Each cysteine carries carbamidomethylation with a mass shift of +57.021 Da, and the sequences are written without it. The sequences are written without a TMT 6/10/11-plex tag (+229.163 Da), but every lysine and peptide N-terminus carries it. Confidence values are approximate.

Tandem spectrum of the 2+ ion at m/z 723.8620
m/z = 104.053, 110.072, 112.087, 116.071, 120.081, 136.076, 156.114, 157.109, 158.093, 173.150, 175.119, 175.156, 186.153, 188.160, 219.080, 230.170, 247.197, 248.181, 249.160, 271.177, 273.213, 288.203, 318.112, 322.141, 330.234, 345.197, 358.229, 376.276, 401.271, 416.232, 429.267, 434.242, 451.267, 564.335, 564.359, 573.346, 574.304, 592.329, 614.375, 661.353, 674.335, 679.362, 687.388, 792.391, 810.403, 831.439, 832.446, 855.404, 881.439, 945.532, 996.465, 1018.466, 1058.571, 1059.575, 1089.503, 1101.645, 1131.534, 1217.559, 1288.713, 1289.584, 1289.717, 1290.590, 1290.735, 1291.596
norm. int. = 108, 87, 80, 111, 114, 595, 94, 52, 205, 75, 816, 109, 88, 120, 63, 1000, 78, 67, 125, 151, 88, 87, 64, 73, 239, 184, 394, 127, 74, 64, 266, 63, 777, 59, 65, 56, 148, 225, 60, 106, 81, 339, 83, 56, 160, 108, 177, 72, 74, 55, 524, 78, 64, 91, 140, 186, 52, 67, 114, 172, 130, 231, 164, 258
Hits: {"QAYSMADYLR": "99%"}
Modified residues: only the fixed ones; Elemental formula: C61[13C]4H100N15[15N]O19S; Calculated monoisotopic mass: 1445.7176 Da; Explained intensity: 64%; Bond coverage: 9 of 9; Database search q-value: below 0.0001; Source protein: Profilin (pfn2a, Q7ZVJ0); Organism: Danio rerio; Precursor neutral mass: 1445.709 Da; Residues whose order the peaks leave open: none
Matched peaks: [(175.12, "y1"), (288.20, "y2"), (451.27, "y3"), (855.40, "y7"), (1018.47, "y8"), (1089.50, "y9"), (358.23, "b1"), (429.27, "b2"), (592.33, "b3"), (679.36, "b4"), (810.40, "b5"), (881.44, "b6"), (996.47, "b7"), (157.11, "y1-H2O"), (158.09, "y1-NH3"), (271.18, "y2-NH3"), (434.24, "y3-NH3"), (661.35, "b4-H2O"), (792.39, "b5-H2O"), (330.23, "a1"), (401.27, "a2"), (564.34, "a3"), (219.08, "internal-SM"), (318.11, "internal-MAD"), (322.14, "internal-AYS"), (104.05, "immonium M"), (112.09, "immonium R-NH3"), (136.08, "immonium Y"), (230.17, "intact tag")]
Likely co-fragmented peptide: DAGTISGLNVLR (2+, m/z 722.92): b2 416.23, b4 574.30, b5 687.39, b7 831.44, b9 1058.57

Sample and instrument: Biological source: Danio rerio. The sample: material: testis; time: 21 days exposure. The peptides result from digestion with trypsin. The mass spectrometer used for acquisition was Q Exactive.